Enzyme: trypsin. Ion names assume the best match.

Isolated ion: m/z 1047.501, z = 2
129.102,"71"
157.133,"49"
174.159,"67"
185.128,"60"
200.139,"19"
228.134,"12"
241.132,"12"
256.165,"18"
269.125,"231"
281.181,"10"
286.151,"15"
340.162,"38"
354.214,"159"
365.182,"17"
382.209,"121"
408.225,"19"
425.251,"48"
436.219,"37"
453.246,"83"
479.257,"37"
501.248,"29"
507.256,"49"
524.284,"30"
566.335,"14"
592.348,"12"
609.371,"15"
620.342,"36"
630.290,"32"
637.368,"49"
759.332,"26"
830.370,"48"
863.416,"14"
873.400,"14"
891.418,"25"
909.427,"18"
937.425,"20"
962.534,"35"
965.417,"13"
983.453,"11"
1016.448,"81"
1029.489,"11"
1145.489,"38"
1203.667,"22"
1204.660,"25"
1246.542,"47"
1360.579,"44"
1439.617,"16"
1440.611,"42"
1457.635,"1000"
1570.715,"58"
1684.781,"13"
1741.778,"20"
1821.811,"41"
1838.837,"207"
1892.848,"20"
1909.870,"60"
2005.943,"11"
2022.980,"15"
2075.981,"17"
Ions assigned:
y11	1457.635
int(PGN)	269.125
y15	1838.837
int(PGNI)	382.209
y7	1016.448
b2	185.128
y16	1909.870
y12	1570.715
a2	157.133
b6-NH3	507.256
b7	637.368
y6	830.370
y9	1246.542
y10	1360.579
y11-NH3	1440.611
y15-NH3	1821.811
y8	1145.489
int(APGN)	340.162
b7-NH3	620.342
y4	630.290
b6	524.284
y3	501.248
y5	759.332
y16-NH3	1892.848
y14	1741.778
int(NI-CO)	200.139
b3	256.165
y11-H2O	1439.617
y17	2022.980
a7	609.371
y13	1684.781
int(NI)	228.134
y17-NH3	2005.943
Peptide: AIAPGNIPNTEWAEEYYR [99%]
Bonds covered: 15 of 17
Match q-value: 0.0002
Precursor neutral mass: 2092.987 Da
Residues the ladder does not order: Y16-R18